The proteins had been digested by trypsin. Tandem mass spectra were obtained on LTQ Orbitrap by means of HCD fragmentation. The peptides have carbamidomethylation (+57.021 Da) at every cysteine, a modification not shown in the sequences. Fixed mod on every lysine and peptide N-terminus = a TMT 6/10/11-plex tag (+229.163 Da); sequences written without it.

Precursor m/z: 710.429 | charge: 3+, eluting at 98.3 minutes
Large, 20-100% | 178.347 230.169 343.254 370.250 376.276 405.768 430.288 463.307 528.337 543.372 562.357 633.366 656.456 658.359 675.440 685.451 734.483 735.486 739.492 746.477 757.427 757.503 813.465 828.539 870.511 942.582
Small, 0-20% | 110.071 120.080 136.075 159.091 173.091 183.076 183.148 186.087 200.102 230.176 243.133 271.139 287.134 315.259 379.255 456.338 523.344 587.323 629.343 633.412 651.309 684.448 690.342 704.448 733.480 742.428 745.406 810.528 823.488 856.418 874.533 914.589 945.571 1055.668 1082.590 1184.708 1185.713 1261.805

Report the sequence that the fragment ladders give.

Precursor m/z 710.429, charge 3+, neutral mass 2128.265 Da.

y ladder from the C-terminus, baseline water + proton = 19.018:
y1 376.276: +357.258 = K(+229.16)
y2 562.357: +186.081 = W
y3 675.440: +113.083 = L/I
y4 746.477: +71.037 = A
y5 874.533: +128.056 = Q
y6 945.571: +71.038 = A
Delta (MH+ - last y): 1183.70 = a gap that this step does not resolve

b series, read from the N-terminus, starting from a proton (1.007):
b2 430.288: +429.281 = perhaps L/I + S, or T + V, after taking off the terminal +229.16 (order unknown)
b3 543.372: +113.084 = L/I
b4 656.456: +113.084 = L/I
b5 757.503: +101.047 = T
b6 828.539: +71.036 = A
b7 942.582: +114.043 = N
b8 1055.668: +113.086 = L/I
b9 1184.708: +129.040 = E

That gives [429.281 Da]LLTANLEAQALWK; these steps do not settle the rest. Leu and Ile weigh the same, so both are written L.

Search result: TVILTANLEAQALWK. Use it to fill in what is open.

429.281 = (+229.16)-TV (calculated 429.279)
Peptide mass: 2128.266 Da (calculated).

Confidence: 0.99
Ion assignments:
- 159.091: W immonium
- 173.091: int. TA
- 186.087: int. AN
- 200.102: int. AQ
- 230.169: tag ion
- 243.133: int. LE
- 271.139: int. AQA
- 287.134: int. TAN
- 376.276: y1
- 430.288: b2
- 543.372: b3
- 562.357: y2
- 656.456: b4
- 675.440: y3
- 739.492: b5-H2O
- 746.477: y4
- 757.503: b5
- 810.528: b6-H2O
- 828.539: b6
- 874.533: y5
- 914.589: a7
- 942.582: b7
- 945.571: y6
- 1055.668: b8
- 1184.708: b9
- 1185.713: b9 M+1